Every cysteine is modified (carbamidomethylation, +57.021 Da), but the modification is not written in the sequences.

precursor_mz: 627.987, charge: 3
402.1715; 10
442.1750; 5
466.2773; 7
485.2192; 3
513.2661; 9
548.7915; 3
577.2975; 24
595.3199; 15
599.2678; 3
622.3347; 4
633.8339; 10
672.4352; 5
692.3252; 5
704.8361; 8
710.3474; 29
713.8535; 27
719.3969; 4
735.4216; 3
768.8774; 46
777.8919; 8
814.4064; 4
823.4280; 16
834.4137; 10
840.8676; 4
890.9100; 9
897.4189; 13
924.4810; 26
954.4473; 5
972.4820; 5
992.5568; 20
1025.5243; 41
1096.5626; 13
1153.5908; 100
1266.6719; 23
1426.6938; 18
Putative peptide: GELRCIGATTLDEYRK
Match confidence: 0.99
Mods: only the fixed ones | Molecular formula: C79H132N24O27S | Calculated monoisotopic mass: 1880.9414 Da | Intensity explained: 69% | Backbone bonds with an ion: 10 of 15 | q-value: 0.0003 | Precursor neutral mass: 1880.939 Da | Order not shown by the fragments: G1-R4, Y14-K16
Peak annotations:
402.1715; 10 (?)
442.1750; 5 (?)
466.2773; 7 (y(3))
485.2192; 3 (?)
513.2661; 9 (y(8)++)
548.7915; 3 (y(9)++)
577.2975; 24 (y(10)++)
595.3199; 15 (y(4))
599.2678; 3 (b(5)-NH3)
622.3347; 4 (?)
633.8339; 10 (y(11)++)
672.4352; 5 (?)
692.3252; 5 (y(5)-H2O)
704.8361; 8 (?)
710.3474; 29 (y(5))
713.8535; 27 (y(12)++)
719.3969; 4 (?)
735.4216; 3 (?)
768.8774; 46 (?)
777.8919; 8 (?)
814.4064; 4 (?)
823.4280; 16 (y(6))
834.4137; 10 (?)
840.8676; 4 (?)
890.9100; 9 (?)
897.4189; 13 (?)
924.4810; 26 (y(7))
954.4473; 5 (?)
972.4820; 5 (?)
992.5568; 20 (?)
1025.5243; 41 (y(8))
1096.5626; 13 (y(9))
1153.5908; 100 (y(10))
1266.6719; 23 (y(11))
1426.6938; 18 (y(12))

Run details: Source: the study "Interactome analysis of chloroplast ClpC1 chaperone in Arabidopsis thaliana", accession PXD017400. The sample analysed here came from Arabidopsis thaliana. Recorded for this sample: material: rosette leaf, StrepTactin affinity eluate. The protease used was trypsin. Instrument: Q Exactive.